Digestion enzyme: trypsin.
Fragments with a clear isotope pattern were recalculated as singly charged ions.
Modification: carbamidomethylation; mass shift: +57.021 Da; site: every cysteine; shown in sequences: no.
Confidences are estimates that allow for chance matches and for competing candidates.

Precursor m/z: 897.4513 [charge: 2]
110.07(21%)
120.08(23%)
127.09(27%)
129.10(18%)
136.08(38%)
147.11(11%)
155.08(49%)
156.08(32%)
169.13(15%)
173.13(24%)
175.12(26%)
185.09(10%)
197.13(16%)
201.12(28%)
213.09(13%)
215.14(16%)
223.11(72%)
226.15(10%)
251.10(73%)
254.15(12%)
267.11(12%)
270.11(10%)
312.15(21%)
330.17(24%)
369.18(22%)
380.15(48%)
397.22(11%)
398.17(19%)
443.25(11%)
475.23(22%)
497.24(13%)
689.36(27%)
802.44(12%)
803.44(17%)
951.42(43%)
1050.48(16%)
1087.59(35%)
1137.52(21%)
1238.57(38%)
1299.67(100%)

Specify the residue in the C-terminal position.
R = arginine.

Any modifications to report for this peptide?
No.

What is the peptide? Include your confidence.
TVELLTSVGSETEWSR [almost certain]

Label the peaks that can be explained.
173.13	a2
175.12	y1
201.12	b2
312.15	b3-H2O
330.17	b3
443.25	b4
951.42	y8
1050.48	y9
1137.52	y10
1238.57	y11

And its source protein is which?
Uncharacterized protein LOC118266593 isoform X1 (LOC118266593, A0A9R0EHY7, Spodoptera frugiperda), residues 1769 to 1784 (not unique: other genes encoding it, 1).

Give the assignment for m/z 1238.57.
For m/z 1238.57, the assignment is y11: the last 11 residues (TSVGSETEWSR), charge 1+.

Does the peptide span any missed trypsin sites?
No.

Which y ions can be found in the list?
y1, y8, y9, y10 and y11.